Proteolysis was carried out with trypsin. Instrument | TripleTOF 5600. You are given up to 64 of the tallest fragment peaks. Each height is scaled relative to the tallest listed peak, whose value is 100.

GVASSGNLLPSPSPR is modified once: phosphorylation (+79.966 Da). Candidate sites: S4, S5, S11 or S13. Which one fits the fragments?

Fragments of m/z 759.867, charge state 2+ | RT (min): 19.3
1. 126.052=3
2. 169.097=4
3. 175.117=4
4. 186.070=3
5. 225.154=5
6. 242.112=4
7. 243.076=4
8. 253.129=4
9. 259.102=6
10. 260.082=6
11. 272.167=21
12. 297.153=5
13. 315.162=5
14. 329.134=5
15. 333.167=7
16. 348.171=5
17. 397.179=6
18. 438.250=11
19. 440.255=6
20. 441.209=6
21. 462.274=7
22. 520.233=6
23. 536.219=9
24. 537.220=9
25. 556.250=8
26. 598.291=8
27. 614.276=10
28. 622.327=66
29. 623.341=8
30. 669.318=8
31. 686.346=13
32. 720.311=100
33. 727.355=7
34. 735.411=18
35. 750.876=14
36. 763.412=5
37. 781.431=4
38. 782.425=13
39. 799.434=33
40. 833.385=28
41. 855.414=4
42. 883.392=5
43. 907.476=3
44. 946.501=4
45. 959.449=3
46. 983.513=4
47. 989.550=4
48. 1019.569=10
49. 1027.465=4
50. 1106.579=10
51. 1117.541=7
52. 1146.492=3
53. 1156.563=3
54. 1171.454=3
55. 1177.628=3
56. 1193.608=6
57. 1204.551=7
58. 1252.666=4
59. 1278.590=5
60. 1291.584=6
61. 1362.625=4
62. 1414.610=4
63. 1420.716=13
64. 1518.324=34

Result: site S13, GVASSGNLLPSPS(ph)PR. Placement on S13 fits y(4) at 536.219 and b(11) at 983.513; placement on S11 does not. What is seen for y(6) at 720.311, b(9) at 799.434 and y(7) at 833.385 fits S13 and does not fit S5. Looking at y(6) at 720.311, b(9) at 799.434 and y(7) at 833.385, the match is with S13, not with S4.

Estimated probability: 98%
Peak annotations:
y(1)	175.12
y(2)	272.17
y(4)	536.22
y(6)	720.31
y(7)	833.39
y(10)	1117.54
y(11)	1204.55
y(12)	1291.58
y(13)	1362.63
b(4)	315.16
b(8)	686.35
b(9)	799.43
b(11)	983.51
y(4)-H3PO4	438.25
y(6)-H3PO4	622.33
y(7)-H3PO4	735.41
y(10)-H3PO4	1019.57
y(11)-H3PO4	1106.58
y(12)-H3PO4	1193.61
b(4)-H2O	297.15
b(6)-H2O	441.21
b(8)-NH3	669.32
b(9)-H2O	781.43
precursor-H2O++	750.88
int(SGN)	259.10